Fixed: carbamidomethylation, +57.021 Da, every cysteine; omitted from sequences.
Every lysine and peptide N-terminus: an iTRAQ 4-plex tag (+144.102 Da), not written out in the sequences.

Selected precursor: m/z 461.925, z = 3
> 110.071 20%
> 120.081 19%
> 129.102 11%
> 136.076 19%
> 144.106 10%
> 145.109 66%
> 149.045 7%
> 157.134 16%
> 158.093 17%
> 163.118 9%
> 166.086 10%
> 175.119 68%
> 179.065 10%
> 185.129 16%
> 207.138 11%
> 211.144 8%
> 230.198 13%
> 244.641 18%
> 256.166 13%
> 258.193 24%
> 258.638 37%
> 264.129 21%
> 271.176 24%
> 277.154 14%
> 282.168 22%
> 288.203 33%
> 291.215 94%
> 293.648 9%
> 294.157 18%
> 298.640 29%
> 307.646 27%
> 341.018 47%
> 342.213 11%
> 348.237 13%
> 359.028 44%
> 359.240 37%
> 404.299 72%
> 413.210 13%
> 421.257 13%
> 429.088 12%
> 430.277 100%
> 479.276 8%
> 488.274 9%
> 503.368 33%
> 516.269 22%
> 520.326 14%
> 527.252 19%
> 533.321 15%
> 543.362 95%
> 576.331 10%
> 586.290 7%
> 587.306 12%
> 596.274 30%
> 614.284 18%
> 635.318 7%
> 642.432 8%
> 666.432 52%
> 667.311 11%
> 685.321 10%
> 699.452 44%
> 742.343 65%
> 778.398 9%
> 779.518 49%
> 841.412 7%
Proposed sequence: HMNSAGVLAALR [very high]
PTMs: only the fixed ones
Formula: C56[13C]3H102N19[15N]O16S
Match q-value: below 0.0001
Protein match: 3'(2'),5'-bisphosphate nucleotidase 1 (Bpnt1, Q9Z0S1)
Protein's organism: Mus musculus
Annotation:
> 110.071 20% <imm(H)>
> 120.081 19% <none>
> 129.102 11% <none>
> 136.076 19% <none>
> 144.106 10% <none>
> 145.109 66% <intact tag>
> 149.045 7% <none>
> 157.134 16% <internal-LA-CO>
> 158.093 17% <y_1-NH3>
> 163.118 9% <none>
> 166.086 10% <none>
> 175.119 68% <y_1>
> 179.065 10% <none>
> 185.129 16% <internal-LA>
> 207.138 11% <none>
> 211.144 8% <none>
> 230.198 13% <none>
> 244.641 18% <none>
> 256.166 13% <internal-LAA>
> 258.193 24% <none>
> 258.638 37% <none>
> 264.129 21% <b_3^2>
> 271.176 24% <y_2-NH3>
> 277.154 14% <none>
> 282.168 22% <b_1>
> 288.203 33% <y_2>
> 291.215 94% <none>
> 293.648 9% <none>
> 294.157 18% <none>
> 298.640 29% <b_4-H2O^2>
> 307.646 27% <b_4^2>
> 341.018 47% <none>
> 342.213 11% <y_3-NH3>
> 348.237 13% <none>
> 359.028 44% <none>
> 359.240 37% <y_3>
> 404.299 72% <none>
> 413.210 13% <b_2>
> 421.257 13% <none>
> 429.088 12% <none>
> 430.277 100% <y_4>
> 479.276 8% <none>
> 488.274 9% <none>
> 503.368 33% <none>
> 516.269 22% <none>
> 520.326 14% <none>
> 527.252 19% <b_3>
> 533.321 15% <none>
> 543.362 95% <y_5>
> 576.331 10% <none>
> 586.290 7% <a_4>
> 587.306 12% <none>
> 596.274 30% <b_4-H2O>
> 614.284 18% <b_4>
> 635.318 7% <none>
> 642.432 8% <y_6>
> 666.432 52% <none>
> 667.311 11% <b_5-H2O>
> 685.321 10% <b_5>
> 699.452 44% <y_7>
> 742.343 65% <b_6>
> 778.398 9% <none>
> 779.518 49% <none>
> 841.412 7% <b_7>

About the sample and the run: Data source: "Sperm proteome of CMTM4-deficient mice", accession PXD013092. The sample material stems from Mus musculus. The sample: material: sperm; itraq mix: Cmtm4 knockout and wild type. Peptides were generated by digestion with trypsin. The peptides were measured on Q Exactive.